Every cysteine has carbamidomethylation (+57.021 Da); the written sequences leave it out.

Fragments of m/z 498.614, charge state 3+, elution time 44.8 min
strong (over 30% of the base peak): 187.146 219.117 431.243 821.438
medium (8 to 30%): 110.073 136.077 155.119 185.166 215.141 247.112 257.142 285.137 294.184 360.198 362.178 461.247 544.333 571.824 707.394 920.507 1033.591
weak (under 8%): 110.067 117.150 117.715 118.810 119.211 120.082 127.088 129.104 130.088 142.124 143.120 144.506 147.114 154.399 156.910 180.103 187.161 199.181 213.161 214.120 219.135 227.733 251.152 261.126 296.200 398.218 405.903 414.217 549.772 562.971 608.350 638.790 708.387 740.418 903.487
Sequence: TIM[Oxidation]VLVNYIHFK
P(correct): 0.99
Formula: C71H112N16O17S | Matched intensity: 85% | Protein: Thyroxine-binding globulin (SERPINA7, P05543) | Position in protein: 196-207 | Protein's organism: Homo sapiens | Observed mass: 1492.820 Da | Residues the ladder does not order: T1-I2
Peak assignments: Imm-H at 110.07, Imm-F at 120.08, y1-H2O at 129.10, y1-NH3 at 130.09, Imm-Y at 136.08, y1 at 147.11, int(VL-CO) at 185.17, a2 at 187.15, int(VL) at 213.16, int(VN) at 214.12, b2 at 215.14, int(M[Oxidation]V-CO) at 219.12, int(M[Oxidation]V) at 247.11, int(IH) at 251.15, int(HF-CO) at 257.14, int(HF) at 285.14, y2 at 294.18, int(IM[Oxidation]V) at 360.20, b3 at 362.18, y3-NH3 at 414.22, y3 at 431.24, b4 at 461.25, y4 at 544.33, y5 at 707.39, y6 at 821.44, y7-NH3 at 903.49, y7 at 920.51, y8 at 1033.59

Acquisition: The specimen is from Homo sapiens. For these spectra the fragmentation method was HCD.